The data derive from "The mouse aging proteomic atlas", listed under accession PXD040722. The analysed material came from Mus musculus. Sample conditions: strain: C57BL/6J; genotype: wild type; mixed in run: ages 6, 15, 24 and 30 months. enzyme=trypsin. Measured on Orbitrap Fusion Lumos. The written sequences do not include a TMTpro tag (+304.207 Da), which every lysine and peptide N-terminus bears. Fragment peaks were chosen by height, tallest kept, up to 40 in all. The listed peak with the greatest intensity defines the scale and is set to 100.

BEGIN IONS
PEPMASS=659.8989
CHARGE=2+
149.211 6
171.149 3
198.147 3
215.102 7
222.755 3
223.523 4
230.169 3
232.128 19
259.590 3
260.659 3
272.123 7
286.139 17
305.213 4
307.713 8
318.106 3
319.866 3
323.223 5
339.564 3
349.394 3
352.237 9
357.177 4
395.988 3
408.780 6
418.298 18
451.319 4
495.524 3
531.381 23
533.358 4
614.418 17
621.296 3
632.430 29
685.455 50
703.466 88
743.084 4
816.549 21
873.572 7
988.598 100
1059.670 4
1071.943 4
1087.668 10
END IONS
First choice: LITAIGDVVN (secure)
Calculated monoisotopic mass: 1317.7829 Da; Precursor mass error: +0.3 ppm; Bonds covered: 8 of 9; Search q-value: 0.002
Assignments:
ion	m/z
y2-NH3	215.102
y2	232.128
int GDV	272.123
int IGD	286.139
tag ion	305.213
int AIGD	357.177
b1	418.298
b2	531.381
b3-H2O	614.418
b3	632.430
b4-H2O	685.455
b4	703.466
b5	816.549
b6	873.572
b7	988.598
a8	1059.670
b8	1087.668